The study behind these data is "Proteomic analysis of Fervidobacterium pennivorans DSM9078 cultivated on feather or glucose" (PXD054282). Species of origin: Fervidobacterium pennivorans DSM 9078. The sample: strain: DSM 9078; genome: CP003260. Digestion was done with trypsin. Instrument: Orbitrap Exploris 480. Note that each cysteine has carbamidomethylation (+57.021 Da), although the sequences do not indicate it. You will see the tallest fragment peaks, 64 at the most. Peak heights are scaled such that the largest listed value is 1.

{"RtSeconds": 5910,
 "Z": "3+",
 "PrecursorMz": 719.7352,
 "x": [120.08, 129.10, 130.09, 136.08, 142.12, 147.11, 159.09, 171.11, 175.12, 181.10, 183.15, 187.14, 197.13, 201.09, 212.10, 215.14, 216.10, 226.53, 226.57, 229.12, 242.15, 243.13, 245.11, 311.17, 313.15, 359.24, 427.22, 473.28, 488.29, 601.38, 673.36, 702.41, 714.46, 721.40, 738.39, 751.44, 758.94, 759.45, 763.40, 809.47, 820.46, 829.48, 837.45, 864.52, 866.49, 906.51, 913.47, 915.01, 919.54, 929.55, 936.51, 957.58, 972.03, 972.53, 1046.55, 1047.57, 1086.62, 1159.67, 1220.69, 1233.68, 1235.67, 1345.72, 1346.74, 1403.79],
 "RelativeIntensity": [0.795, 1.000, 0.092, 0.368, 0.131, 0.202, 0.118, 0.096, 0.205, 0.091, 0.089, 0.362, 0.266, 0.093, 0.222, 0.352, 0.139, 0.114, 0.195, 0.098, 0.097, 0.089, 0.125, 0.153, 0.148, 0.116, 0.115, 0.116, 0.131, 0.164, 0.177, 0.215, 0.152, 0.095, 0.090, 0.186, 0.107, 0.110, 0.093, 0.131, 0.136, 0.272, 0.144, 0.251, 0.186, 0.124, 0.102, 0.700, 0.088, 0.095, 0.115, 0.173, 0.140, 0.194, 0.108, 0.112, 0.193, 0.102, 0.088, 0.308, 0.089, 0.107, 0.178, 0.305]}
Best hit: LTNPNTLGLFEKDILEIAR
P(correct): 0.99
Other candidates: n/a
Mods: none; Monoisotopic mass: 2156.1841 Da; Precursor mass error: -0.2 ppm; Protein's organism: Fervidobacterium pennivorans; Peptide ends: one end was not made by the enzyme; Order not fixed by the main ion series: L1-T2, G8-L9, I17-A18
Peaks accounted for: imm F at 120.08; int(LG) at 171.11; y1 at 175.12; a2 at 187.14; b2-H2O at 197.13; int(NP) at 212.10; b2 at 215.14; int(TN) at 216.10; int(DI) at 229.12; int(LE) at 243.13; b3-H2O at 311.17; int(TNP) at 313.15; y3 at 359.24; y4 at 488.29; y12++ at 702.41; y6 at 714.46; y13++ at 758.94; y13++ 13C at 759.45; y14++ at 809.47; y7 at 829.48; y15++ at 866.49; b9-H2O at 906.51; y16++ at 915.01; y8 at 957.58; y17++ at 972.03; y17++ 13C at 972.53; y9 at 1086.62; y10 at 1233.68; y12 at 1403.79